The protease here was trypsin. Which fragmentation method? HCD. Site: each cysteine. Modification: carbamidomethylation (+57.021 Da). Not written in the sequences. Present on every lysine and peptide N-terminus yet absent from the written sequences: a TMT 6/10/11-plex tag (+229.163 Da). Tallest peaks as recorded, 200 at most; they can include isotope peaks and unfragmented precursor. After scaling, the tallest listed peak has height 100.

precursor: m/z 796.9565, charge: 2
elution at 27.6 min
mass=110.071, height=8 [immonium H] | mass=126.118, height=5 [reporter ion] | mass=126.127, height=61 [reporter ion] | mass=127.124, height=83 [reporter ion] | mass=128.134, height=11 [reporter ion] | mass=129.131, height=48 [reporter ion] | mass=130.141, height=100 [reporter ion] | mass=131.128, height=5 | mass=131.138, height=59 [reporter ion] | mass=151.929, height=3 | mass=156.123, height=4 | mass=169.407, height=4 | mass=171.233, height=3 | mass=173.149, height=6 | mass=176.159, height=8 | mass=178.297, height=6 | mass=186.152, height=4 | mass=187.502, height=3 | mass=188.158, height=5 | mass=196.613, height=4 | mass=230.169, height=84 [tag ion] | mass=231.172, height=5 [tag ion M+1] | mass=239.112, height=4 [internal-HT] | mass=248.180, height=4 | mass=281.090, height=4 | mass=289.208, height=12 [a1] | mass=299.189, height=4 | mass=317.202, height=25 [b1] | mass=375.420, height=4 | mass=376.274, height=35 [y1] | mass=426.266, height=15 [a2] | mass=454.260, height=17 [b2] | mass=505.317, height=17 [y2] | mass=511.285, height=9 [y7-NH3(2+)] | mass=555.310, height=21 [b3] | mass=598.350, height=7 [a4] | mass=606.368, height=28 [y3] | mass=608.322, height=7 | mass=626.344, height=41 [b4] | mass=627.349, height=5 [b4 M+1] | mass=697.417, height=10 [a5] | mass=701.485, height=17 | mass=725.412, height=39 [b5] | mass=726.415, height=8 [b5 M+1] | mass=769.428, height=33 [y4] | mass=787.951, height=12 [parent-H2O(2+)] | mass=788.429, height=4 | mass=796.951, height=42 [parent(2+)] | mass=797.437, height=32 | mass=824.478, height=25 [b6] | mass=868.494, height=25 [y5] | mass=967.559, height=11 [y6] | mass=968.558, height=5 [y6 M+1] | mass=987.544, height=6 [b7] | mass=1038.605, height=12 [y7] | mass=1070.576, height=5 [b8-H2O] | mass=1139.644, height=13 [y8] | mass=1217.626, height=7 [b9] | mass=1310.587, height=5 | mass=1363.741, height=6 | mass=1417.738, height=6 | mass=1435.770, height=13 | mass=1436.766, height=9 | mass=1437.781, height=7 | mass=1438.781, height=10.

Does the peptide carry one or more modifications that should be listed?
No modifications to list.

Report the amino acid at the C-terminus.
Lysine, K.

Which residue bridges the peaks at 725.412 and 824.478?
The gap comes to 99.066. The residue that fits is valine (V), residue mass 99.068.

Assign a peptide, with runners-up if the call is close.
SHTAVVYTEK
How sure: 0.99